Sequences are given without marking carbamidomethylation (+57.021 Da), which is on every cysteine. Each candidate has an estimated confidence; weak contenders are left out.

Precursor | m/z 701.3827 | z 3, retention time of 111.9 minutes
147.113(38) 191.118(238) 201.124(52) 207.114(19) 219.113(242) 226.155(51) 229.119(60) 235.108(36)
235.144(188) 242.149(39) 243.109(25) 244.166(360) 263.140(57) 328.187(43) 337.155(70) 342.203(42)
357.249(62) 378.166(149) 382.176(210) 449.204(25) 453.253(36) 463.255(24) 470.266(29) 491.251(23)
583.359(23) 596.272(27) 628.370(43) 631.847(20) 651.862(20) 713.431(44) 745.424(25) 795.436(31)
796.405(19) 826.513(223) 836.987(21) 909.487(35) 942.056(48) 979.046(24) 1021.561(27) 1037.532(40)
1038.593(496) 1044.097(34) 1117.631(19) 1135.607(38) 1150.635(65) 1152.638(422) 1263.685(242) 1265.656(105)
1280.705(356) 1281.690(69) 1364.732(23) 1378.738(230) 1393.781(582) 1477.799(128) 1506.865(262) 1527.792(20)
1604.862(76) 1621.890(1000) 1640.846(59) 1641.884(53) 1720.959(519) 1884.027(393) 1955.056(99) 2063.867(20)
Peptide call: FAYVDILQNPDIRAELPK
P(correct): 0.99
Molecular formula: C97H152N24O28 | Precursor error: +2.6 ppm | Explained intensity: 81% | Cleavages seen: 14 of 17 | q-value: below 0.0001
Ion assignments: 147.11: y1 | 191.12: a2 | 201.12: internal-DI-28 | 207.11: internal-AY-28 | 219.11: b2 | 226.16: y2-18 | 229.12: internal-DI | 235.11: internal-AY | 235.14: internal-YV-28 | 242.15: internal-LQ | 243.11: internal-QN | 244.17: y2 | 263.14: internal-YV | 328.19: internal-VDI | 342.20: internal-DIL | 357.25: y3 | 378.17: internal-YVD | 382.18: b3 | 449.20: internal-AYVD | 491.25: internal-YVDI | 596.27: b5 | 631.85: y11-18^2 | 713.43: y6 | 745.42: y13-17^2 | 826.51: y7 | 1021.56: y9-17 | 1038.59: y9 | 1135.61: y10-17 | 1152.64: y10 | 1280.71: y11 | 1393.78: y12 | 1506.87: y13 | 1527.79: b13-18 | 1604.86: y14-17 | 1621.89: y14 | 1720.96: y15 | 1884.03: y16 | 1955.06: y17

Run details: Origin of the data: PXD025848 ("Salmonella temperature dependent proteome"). Sample source (organism): Salmonella enterica subsp. enterica serovar Typhimurium str. 14028S. The study examines how Salmonella Typhimurium adapts its proteome to growth outside the host, combining nutrient-rich (LB) or minimal (PCN) medium with growth temperatures from 8 °C to 37 °C. Whole-cell lysates of wild-type cultures at late-log phase were analysed by label-free quantification, with three biological replicates per condition. Each lower temperature was compared with 37 °C in the same medium. Protease: trypsin. These spectra were measured on Q Exactive.